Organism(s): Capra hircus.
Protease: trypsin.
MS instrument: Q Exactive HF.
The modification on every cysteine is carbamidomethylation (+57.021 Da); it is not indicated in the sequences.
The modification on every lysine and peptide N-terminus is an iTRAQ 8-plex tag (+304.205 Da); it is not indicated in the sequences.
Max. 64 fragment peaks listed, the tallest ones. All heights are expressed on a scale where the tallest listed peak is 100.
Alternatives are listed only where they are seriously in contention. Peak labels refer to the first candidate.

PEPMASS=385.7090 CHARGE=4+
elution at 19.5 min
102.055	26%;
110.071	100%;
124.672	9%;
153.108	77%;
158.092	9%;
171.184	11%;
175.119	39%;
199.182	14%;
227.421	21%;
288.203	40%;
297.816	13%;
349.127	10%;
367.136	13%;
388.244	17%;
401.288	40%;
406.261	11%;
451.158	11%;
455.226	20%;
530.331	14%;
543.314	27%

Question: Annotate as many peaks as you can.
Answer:
imm(E) 102.055
imm(H) 110.071
y1-NH3 158.092
y1 175.119
y2 288.203
int HND 367.136
y3 401.288
b1 406.261
b5 2+ 455.226
y4 530.331

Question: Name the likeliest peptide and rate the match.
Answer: THHNDTELIR, probability 0.99